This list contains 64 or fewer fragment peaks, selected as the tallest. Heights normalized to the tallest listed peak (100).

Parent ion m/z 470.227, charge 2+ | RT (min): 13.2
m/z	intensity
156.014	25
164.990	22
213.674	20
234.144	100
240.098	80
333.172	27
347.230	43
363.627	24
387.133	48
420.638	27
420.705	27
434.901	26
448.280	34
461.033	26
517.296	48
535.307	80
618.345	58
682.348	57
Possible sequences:
#1 EQM(ox)STLSK (prob. 99%)
Modified residues: oxidation on M3
Formula: C37H66N10O16S
Theoretical neutral mass: 938.4379 Da
From protein: Uncharacterized protein aq_2134 (aq_2134, O67892)
Residues: 67-74
Order taken from the database: E1-Q2, S7-K8
Peak identities: y2 at 234.14, b2-H2O at 240.10, y3 at 347.23, b3-H2O at 387.13, y4 at 448.28, y5-H2O at 517.30, y5 at 535.31, y6-CH4SO at 618.35, y6 at 682.35

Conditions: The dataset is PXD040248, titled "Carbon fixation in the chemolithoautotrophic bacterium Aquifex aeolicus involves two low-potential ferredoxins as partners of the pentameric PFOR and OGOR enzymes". The sample was sourced from Aquifex aeolicus. Sample details: strain: VF5; material: cells; medium: SME mineral medium with thiosulfate under H2/CO2; time: late exponential phase; extract: total protein extract (5% SDS), S-Trap digestion. The digestion used trypsin. Data were collected with HCD fragmentation on Q Exactive.